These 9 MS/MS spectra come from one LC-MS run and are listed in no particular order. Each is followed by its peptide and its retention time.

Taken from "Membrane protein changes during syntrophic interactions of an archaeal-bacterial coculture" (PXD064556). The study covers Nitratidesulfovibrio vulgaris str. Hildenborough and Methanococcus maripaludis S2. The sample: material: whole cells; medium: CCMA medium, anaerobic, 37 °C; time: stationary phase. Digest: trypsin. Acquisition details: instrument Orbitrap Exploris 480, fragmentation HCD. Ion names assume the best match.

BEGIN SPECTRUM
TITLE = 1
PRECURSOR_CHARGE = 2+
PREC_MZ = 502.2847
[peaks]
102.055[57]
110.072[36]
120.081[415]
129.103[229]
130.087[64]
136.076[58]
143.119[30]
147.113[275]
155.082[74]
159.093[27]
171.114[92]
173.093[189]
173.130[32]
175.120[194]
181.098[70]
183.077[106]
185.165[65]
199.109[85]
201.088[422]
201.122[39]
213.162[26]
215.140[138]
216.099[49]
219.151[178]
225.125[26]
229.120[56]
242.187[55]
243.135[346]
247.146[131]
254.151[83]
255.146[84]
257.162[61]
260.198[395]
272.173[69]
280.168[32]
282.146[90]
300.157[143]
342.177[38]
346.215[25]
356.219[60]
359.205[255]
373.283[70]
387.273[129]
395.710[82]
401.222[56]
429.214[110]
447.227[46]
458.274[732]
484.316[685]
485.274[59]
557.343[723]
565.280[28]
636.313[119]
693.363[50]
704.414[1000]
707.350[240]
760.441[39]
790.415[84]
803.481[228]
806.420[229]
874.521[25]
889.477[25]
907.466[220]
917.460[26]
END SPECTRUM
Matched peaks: a1 102.055, immonium F 120.081, AV-28 internal 143.119, AV internal 171.114, a2 173.093, y1 175.120, b2-18 183.077, b2 201.088, VF-28 internal 219.151, VF internal 247.146, y2-17 255.146, y2 272.173, b3-18 282.146, b3 300.157, y3-17 342.177, VFV internal 346.215, y3 359.205, b4-18 429.214, b4 447.227, y4 458.274, y5 557.343, y6 704.414, y7 803.481, y8 874.521
Interpretation: EAVFVVSPR
Probability: 0.99
RT (min): 23.3

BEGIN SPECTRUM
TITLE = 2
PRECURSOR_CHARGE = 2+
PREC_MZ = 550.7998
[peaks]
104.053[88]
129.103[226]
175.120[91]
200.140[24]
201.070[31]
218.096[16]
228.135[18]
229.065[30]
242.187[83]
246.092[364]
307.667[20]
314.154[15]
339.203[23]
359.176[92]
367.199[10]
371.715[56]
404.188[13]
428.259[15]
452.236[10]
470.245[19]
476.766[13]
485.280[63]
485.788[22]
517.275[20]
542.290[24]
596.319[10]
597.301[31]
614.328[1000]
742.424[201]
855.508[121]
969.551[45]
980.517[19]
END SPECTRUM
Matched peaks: immonium M 104.053, y1 175.120, NL-28 internal 200.140, a2 218.096, NL internal 228.135, b2-17 229.065, LK internal 242.187, b2 246.092, y5^2 307.667, b3 359.176, y6^2 371.715, y3 404.188, y7^2 428.259, b4-17 470.245, y8-17^2 476.766, y8^2 485.280, y4 517.275, precursor-17^2 542.290, y5-18 596.319, y5-17 597.301, y5 614.328, y6 742.424, y7 855.508, y8 969.551
Interpretation: MNLKPLNDR
Probability: 0.99
RT (min): 14.9

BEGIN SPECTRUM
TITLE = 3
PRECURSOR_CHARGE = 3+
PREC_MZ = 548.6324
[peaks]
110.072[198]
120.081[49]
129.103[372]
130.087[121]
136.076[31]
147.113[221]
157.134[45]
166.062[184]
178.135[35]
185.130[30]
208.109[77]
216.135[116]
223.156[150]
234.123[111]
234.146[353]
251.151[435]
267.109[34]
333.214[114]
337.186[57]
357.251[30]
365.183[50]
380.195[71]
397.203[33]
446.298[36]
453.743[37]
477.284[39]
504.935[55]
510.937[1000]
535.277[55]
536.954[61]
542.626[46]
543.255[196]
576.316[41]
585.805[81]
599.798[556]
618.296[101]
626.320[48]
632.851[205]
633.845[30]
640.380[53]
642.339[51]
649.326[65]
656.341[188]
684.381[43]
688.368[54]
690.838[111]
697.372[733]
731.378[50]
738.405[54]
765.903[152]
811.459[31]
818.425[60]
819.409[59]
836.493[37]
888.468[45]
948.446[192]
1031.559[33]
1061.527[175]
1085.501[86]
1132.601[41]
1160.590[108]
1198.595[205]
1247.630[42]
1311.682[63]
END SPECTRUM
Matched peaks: immonium H 110.072, y1-18 129.103, y1-17 130.087, immonium Y 136.076, y1 147.113, AL-28 internal 157.134, AL internal 185.130, y2-18 216.135, a2 223.156, y2 234.146, b2 251.151, HE internal 267.109, y3 333.214, b3 380.195, y4 446.298, b8^2 453.743, y13^3 510.937, b9^2 535.277, precursor-18^3 542.626, b10^2 599.798, y11^2 632.851, b11^2 656.341, y12-18^2 688.368, y12^2 697.372, y6 738.405, y13^2 765.903, b8-18 888.468, b10 1198.595, b11 1311.682
Interpretation: LHEALRADYEIVSK
Probability: 0.99
RT (min): 18.7

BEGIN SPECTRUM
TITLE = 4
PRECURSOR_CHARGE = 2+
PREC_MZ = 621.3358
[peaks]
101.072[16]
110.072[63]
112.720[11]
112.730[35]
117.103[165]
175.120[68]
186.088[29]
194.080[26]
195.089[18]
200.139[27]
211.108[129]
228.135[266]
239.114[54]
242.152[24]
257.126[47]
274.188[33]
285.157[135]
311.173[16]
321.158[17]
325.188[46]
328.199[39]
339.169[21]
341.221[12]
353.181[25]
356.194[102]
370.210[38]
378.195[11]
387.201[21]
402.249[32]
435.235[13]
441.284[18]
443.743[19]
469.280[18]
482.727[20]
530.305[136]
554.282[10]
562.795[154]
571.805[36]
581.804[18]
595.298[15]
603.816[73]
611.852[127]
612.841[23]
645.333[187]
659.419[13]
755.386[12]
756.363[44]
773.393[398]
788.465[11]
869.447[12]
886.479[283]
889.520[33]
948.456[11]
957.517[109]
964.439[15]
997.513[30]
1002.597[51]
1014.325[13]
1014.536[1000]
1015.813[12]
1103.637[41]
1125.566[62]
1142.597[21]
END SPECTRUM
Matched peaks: immonium Q 101.072, y1 175.120, QG internal 186.088, a2 200.139, b2-17 211.108, b2 228.135, IQ internal 242.152, QQ internal 257.126, y2 274.188, b3 285.157, a4 328.199, b4-17 339.169, b4 356.194, QGAI internal 370.210, y6-18^2 378.195, y6^2 387.201, y3 402.249, a5 441.284, y7^2 443.743, b5 469.280, y4 530.305, y10-18^2 562.795, y10^2 571.805, y5 645.333, y6-18 755.386, y6-17 756.363, y6 773.393, y7-17 869.447, y7 886.479, y8 957.517, y9-17 997.513, y9 1014.536, y10-17 1125.566, y10 1142.597
Interpretation: VQGAIQDQQVR
Probability: 0.99
RT (min): 11.1

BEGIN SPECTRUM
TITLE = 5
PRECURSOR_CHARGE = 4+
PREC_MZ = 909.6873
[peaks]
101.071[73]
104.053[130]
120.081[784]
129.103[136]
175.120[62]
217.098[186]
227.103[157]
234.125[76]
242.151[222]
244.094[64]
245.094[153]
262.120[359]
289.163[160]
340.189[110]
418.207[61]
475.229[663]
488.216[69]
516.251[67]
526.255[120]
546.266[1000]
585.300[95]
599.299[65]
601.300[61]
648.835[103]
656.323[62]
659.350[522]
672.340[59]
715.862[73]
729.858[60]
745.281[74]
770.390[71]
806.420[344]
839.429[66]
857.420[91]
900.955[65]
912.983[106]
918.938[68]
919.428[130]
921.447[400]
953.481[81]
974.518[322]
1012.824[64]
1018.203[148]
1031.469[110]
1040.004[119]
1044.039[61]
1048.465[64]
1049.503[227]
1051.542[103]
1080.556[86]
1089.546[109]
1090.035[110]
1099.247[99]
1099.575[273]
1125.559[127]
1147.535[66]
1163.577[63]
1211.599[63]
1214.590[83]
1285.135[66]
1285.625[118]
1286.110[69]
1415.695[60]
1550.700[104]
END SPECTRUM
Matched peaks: immonium Q 101.071, immonium M 104.053, immonium F 120.081, y1 175.120, PE internal 227.103, a2 234.125, LAG internal 242.151, DQ internal 244.094, b2-17 245.094, b2 262.120, y2 289.163, PEL internal 340.189, y3 418.207, y4 475.229, b4 488.216, y9-18^2 516.251, PELAD internal 526.255, y5 546.266, b5 601.300, b12^2 656.323, y6 659.350, b6 672.340, b13^2 729.858, b14-18^2 770.390, y7 806.420, y17^2 918.938, y8 921.447, y19^2 1040.004, y9 1049.503, y31^3 1125.559, y32^3 1163.577, y22^2 1211.599, b11 1214.590, b24-18^2 1285.135, b24-17^2 1285.625, y14 1550.700
Interpretation: FNPELADQGKNPFVLESKAPDGTMQDFLAGENR
Probability: 0.90
RT (min): 35.0

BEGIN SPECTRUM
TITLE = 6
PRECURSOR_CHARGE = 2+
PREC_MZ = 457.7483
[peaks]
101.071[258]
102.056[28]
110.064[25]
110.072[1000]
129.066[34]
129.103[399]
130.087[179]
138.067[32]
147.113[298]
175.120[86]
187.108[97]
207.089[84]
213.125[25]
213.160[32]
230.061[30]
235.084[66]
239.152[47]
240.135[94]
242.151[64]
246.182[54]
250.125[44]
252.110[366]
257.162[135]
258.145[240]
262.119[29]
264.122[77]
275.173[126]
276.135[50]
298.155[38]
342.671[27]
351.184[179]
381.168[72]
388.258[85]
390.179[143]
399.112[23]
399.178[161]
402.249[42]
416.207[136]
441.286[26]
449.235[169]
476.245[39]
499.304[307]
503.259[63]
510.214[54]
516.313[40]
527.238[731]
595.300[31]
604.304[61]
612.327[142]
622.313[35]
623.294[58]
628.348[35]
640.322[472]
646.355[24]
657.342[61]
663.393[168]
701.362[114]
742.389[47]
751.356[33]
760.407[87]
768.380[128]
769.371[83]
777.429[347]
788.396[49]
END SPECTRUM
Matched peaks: immonium Q 101.071, immonium H 110.072, y1-18 129.103, y1-17 130.087, y1 147.113, b2-17 235.084, QI internal 242.151, b2 252.110, y2-18 257.162, y2-17 258.145, NF internal 262.119, b4^2 264.122, y2 275.173, FQ internal 276.135, b3-18 381.168, y3 388.258, NFQ internal 390.179, b3 399.178, precursor-17^2 449.235, NFQI internal 503.259, b4-17 510.214, y4 516.313, b4 527.238, a5 612.327, b5-18 622.313, b5-17 623.294, b5 640.322, y5-17 646.355, b6-17 751.356, y6-17 760.407, b6 768.380, y6 777.429
Interpretation: HNFQIQK
Probability: 0.99
RT (min): 10.3

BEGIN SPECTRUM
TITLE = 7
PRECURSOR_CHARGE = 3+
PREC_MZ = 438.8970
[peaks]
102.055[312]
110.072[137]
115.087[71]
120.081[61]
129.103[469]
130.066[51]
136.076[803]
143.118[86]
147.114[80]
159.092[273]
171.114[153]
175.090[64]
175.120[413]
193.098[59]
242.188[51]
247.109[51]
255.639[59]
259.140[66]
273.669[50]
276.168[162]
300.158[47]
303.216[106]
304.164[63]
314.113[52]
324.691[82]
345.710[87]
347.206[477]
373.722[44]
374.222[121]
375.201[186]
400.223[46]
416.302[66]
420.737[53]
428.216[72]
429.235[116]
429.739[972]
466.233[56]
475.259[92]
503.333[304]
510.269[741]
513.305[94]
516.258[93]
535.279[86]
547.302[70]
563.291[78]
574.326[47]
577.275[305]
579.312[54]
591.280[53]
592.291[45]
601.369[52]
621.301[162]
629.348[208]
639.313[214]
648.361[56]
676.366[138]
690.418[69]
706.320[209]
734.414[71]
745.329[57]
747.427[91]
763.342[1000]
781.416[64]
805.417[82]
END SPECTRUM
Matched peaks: immonium E 102.055, immonium Y 136.076, y1 175.120, b2 242.188, y4^2 255.639, y2-17 259.140, y2 276.168, y3 347.206, KDVG internal 400.223, y4 510.269, b5 513.305, y10-18^2 592.291, y5-18 621.301, y5 639.313, b6 676.366, b7 805.417
Interpretation: LKDVGYEYATR
Probability: 0.99
RT (min): 15.4

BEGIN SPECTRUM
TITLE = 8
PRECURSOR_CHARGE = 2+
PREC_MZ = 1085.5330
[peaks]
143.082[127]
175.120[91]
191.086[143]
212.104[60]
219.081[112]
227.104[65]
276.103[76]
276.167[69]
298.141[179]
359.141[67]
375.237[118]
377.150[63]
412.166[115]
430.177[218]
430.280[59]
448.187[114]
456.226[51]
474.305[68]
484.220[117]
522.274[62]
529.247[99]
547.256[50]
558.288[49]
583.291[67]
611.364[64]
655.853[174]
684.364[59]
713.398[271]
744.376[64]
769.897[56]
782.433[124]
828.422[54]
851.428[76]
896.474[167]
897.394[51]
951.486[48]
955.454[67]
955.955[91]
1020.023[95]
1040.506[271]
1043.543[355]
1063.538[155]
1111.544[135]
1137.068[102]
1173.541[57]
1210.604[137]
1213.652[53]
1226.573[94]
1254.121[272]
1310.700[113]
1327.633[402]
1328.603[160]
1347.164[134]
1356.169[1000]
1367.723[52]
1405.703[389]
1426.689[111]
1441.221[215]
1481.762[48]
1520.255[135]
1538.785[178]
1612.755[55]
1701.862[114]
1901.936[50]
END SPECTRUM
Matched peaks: y1 175.120, PEA internal 298.141, y4 430.280, PEAW internal 484.220, PEAWV internal 583.291, y7 713.398, b6 744.376, y8 828.422, y18^2 955.454, y18^2+i 955.955, y10 1040.506, y11 1111.544, y12 1226.573, y14 1426.689, y15 1612.755
Interpretation: FLPEAWVTDAPDDPADLAAR
Probability: 0.99
Another precursor seems to contribute: SMGTAVGFSFFSHSIYGGGGPGIFNGNHVVTR (3+), giving b2 219.081, b3 276.103, y2 276.167, y3 375.237, b4 377.150, b5 448.187, y4 474.305, b6 547.256, y5 611.364, y7 782.433, y8 896.474, y9 1043.543, y11 1213.652, y12 1310.700, y13 1367.723, y15 1481.762, y16 1538.785, y17 1701.862
RT (min): 39.4

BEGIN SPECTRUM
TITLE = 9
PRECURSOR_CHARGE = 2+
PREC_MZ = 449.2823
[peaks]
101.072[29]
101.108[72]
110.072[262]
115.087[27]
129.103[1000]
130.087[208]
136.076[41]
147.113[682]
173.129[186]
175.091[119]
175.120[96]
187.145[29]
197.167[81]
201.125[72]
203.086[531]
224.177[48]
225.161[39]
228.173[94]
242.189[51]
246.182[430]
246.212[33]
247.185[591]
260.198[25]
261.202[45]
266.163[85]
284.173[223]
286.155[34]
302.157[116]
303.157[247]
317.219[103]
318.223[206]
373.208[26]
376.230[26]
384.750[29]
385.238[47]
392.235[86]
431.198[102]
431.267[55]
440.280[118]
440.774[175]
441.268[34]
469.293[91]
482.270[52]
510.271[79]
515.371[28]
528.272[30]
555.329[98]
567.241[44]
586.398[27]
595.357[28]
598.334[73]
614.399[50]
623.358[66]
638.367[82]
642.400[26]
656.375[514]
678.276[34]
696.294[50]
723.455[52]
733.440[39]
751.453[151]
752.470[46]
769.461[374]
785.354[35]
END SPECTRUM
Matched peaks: a1 101.108, immonium H 110.072, y1-18 129.103, y1-17 130.087, y1 147.113, b2-18 224.177, b2-17 225.161, b2 242.189, y2-18 266.163, y2 284.173, LTGT internal 373.208, b7^2 376.230, y7^2 385.238, precursor-18^2 440.280, precursor-17^2 440.774, y5 555.329, a6 586.398, b6 614.399, y6-18 638.367, y6 656.375, a7 723.455, b7-18 733.440, b7 751.453, y7 769.461
Interpretation: KLTGTIHK
Probability: 0.98
RT (min): 7.1